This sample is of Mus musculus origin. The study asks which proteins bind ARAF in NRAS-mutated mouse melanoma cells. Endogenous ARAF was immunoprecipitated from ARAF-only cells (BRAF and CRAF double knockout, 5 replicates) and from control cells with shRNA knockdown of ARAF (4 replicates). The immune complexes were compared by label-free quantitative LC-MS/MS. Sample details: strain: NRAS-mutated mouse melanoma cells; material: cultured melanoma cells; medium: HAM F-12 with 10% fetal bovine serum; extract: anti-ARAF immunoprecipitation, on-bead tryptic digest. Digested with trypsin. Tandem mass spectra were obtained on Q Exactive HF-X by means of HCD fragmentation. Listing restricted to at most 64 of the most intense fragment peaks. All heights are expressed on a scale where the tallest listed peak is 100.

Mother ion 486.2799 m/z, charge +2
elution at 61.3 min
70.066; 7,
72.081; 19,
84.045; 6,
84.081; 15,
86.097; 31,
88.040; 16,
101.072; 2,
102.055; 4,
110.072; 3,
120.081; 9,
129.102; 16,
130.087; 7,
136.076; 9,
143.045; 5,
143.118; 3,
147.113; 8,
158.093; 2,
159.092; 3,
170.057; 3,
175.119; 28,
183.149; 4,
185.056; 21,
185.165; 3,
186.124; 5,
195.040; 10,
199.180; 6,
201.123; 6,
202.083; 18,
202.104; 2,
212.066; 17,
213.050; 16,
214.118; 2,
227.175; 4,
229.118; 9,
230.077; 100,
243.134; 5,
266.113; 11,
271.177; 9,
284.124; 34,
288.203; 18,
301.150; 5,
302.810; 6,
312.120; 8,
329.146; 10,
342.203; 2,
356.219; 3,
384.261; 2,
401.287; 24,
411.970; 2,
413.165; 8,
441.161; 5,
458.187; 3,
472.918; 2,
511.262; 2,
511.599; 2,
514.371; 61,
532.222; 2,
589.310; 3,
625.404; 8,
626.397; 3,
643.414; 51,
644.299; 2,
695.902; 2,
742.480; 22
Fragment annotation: immonium V (72.081), immonium E-18 (84.045), immonium L/I (86.097), a1 (88.040), immonium E (102.055), y1-17 (158.093), y1 (175.119), int. NV-28 (186.124), int. LI-28 (199.180), int. VE-28 (201.123), a2 (202.083), b2-18 (212.066), b2-17 (213.050), int. NV (214.118), int. LI (227.175), int. VE (229.118), b2 (230.077), int. EL (243.134), y2-17 (271.177), y2 (288.203), a3 (301.150), b3-17 (312.120), b3 (329.146), int. VEL (342.203), int. ELI (356.219), y3-17 (384.261), y3 (401.287), b4-17 (441.161), b4 (458.187), y4 (514.371), y5-18 (625.404), y5 (643.414), y6 (742.480)
Sequence: DNVELILR (99%)
Modified residues: none
Monoisotopic mass: 970.5447 Da
Explained intensity: 71%
Backbone bonds with an ion: 6 of 7
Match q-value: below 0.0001
Protein match: ARF GTPase-activating protein GIT2 (Git2, Q9JLQ2)
Location: 366-373
Protein's organism: Mus musculus